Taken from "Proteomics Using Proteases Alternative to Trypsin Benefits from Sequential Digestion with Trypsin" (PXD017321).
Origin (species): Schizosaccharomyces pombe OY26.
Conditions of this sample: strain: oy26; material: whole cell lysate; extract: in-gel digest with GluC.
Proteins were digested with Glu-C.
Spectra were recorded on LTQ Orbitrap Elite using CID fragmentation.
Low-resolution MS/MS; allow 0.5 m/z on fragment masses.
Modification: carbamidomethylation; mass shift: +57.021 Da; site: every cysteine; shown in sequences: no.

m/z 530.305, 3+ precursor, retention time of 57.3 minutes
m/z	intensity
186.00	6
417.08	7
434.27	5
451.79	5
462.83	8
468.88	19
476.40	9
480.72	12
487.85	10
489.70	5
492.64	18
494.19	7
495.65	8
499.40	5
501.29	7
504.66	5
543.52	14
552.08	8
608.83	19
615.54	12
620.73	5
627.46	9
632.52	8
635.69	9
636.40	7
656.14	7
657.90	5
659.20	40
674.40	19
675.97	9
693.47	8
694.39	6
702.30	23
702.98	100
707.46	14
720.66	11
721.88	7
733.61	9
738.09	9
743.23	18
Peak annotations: y12 3+ = 468.88, y8 2+ = 487.85, y13 3+ = 492.64, y9 2+ = 552.08, y10 2+ = 608.83, b6 = 615.54, y5 = 632.52, y11 2+ = 659.20, y6 = 733.61, y13 2+ = 738.09
Proposed peptide: NASTIQKLTSKIRE
Posterior probability: 99%
Modifications: none
Formula: C67H121N21O23
Calculated monoisotopic mass: 1587.8944 Da
Cleavages seen: 8 of 13
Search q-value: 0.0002
Protein: Protein CASP (coy1, O59795)
Observed mass: 1587.893 Da